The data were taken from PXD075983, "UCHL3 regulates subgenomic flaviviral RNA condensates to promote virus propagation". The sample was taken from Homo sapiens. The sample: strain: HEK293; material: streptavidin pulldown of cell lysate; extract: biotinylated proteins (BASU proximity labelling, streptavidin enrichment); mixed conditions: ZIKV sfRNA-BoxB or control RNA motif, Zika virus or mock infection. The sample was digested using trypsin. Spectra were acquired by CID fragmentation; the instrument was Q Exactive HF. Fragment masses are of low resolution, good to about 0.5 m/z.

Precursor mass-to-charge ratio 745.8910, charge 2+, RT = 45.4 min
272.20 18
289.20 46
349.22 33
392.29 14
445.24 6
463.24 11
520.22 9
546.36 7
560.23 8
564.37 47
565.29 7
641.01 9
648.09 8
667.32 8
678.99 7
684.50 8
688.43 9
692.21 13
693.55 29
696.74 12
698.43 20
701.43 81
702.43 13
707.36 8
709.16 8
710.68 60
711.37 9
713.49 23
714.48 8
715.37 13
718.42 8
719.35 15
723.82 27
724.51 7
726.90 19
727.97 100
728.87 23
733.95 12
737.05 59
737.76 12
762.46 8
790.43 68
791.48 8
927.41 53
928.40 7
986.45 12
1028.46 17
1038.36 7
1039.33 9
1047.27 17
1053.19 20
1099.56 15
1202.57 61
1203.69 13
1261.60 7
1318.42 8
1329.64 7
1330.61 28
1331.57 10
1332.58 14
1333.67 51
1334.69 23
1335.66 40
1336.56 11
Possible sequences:
* [TMTpro]-SATPEPVTDNR: 0.99
Modified residues: a TMTpro tag on the N-terminus | Chemical formula: C56[13C]7H104N16[15N]2O23 | Theoretical neutral mass: 1489.7697 Da | Intensity explained: 42% | Bond coverage: 6 of 10 | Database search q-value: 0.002 | Neutral mass: 1489.767 Da
Fragment annotation: 272.20 (y2-NH3); 289.20 (y2); 392.29 (b1); 445.24 (b2-H2O); 463.24 (b2); 546.36 (b3-H2O); 564.37 (b3); 565.29 (b3+i); 701.43 (y6); 702.43 (y6+i); 737.05 (prec-H2O^2); 762.46 (a5); 790.43 (b5); 791.48 (b5+i); 927.41 (y8); 928.40 (y8+i); 986.45 (b7); 1028.46 (y9); 1099.56 (y10); 1202.57 (b9); 1203.69 (b9+i)